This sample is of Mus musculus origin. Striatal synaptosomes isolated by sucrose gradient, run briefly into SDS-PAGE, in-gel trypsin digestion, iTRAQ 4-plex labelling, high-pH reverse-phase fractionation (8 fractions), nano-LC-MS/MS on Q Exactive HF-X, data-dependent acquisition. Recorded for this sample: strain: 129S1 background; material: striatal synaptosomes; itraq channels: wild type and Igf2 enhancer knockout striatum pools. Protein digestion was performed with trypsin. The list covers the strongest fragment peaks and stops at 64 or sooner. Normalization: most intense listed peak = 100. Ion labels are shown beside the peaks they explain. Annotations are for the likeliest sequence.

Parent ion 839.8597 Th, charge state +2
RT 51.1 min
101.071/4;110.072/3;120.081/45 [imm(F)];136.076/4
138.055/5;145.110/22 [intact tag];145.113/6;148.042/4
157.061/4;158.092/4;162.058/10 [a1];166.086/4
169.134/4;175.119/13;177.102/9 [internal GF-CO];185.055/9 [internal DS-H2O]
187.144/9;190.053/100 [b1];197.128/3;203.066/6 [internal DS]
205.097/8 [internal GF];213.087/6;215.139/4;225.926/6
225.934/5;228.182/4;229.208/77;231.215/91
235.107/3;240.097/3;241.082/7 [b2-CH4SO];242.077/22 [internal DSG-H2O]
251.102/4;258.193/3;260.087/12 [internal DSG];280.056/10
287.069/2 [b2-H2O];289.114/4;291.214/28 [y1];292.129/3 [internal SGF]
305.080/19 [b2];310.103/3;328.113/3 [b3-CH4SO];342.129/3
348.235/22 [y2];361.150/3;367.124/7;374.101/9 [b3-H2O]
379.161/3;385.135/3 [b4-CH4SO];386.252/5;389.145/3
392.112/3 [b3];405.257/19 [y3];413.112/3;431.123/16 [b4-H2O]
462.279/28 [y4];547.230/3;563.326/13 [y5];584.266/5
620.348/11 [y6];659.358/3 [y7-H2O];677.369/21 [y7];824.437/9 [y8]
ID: (ac)-M(ox)DSGFGSDFGGTGGGK(itraq4)
Match confidence: confident
Modifications: acetylation on the N-terminus, oxidation on M1 and an iTRAQ 4-plex tag on K16; Molecular formula: C67[13C]3H103N18[15N]O27S; Calculated mass: 1677.7063 Da; Mass error: -0.8 ppm; Matched intensity: 59%; Backbone bonds with an ion: 11 of 15; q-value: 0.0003; Neutral mass: 1677.705 Da; Residues the ladder does not order: G4-D8